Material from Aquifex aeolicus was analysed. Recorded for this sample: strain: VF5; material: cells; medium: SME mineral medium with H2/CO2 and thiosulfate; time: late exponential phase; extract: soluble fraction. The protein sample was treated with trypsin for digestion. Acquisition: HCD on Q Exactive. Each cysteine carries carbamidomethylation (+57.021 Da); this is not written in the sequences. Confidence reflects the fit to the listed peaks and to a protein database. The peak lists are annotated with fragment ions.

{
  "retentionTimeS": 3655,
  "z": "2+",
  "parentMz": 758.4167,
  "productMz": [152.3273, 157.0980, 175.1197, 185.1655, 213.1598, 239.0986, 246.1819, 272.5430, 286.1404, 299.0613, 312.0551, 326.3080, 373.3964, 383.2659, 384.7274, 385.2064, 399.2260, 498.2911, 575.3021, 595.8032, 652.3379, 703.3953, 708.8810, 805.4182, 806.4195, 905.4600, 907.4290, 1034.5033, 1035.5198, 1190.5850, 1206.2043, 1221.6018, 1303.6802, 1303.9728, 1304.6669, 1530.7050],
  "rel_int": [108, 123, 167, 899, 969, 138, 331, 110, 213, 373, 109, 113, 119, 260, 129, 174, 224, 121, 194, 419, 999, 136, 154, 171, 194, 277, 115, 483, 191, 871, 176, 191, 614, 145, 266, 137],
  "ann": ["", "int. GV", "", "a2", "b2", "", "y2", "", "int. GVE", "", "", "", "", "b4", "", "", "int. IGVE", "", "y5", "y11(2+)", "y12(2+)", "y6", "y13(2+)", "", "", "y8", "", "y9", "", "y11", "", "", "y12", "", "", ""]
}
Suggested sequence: VIIGVESDKAEEVK [very strong, 99%]
Mods: none | Molecular formula: C66H114N16O24 | Share of listed intensity explained: 69% | Bonds covered: 9 of 13 | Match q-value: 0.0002 | Precursor neutral mass: 1514.819 Da | Order not shown by the fragments: S7-D8, A10-E12, V13-K14